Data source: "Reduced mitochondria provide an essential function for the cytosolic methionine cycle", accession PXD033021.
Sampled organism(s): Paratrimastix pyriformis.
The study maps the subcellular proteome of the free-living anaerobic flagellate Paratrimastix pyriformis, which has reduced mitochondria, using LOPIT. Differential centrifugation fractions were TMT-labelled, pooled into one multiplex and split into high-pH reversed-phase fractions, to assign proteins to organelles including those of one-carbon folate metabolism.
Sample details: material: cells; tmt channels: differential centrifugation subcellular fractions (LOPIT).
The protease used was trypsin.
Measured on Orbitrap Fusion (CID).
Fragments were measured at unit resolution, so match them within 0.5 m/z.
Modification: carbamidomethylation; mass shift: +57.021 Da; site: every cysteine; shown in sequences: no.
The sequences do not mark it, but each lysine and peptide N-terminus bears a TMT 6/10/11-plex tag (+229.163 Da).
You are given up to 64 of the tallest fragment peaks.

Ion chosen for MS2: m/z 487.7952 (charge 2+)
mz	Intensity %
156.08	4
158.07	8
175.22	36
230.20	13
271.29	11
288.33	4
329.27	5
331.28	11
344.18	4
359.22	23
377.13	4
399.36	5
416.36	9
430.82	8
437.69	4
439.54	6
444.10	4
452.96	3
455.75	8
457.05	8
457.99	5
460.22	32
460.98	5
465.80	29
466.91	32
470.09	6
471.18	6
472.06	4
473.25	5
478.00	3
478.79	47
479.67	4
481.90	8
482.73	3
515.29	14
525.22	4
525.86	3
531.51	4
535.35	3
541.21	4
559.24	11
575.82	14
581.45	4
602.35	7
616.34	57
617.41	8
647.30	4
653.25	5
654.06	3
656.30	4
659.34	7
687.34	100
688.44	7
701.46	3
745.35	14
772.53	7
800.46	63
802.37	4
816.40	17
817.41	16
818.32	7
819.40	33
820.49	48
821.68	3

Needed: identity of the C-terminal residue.
Arginine, symbol R.

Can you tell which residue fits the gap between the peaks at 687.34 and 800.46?
Gap 113.12: leucine or isoleucine (L/I), residue mass 113.08.

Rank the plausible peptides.
1) ETVGAIR (prob. 0.98)

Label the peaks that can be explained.
158.07 [y1-NH3], 175.22 [y1], 288.33 [y2], 331.28 [a1], 359.22 [b1 or y3], 416.36 [y4], 460.22 [b2], 478.79 [precursor-H2O++], 515.29 [y5], 541.21 [b3-H2O], 559.24 [b3], 616.34 [y6], 617.41 [y6 isotope], 659.34 [a5], 687.34 [b5], 688.44 [b5 isotope], 800.46 [b6]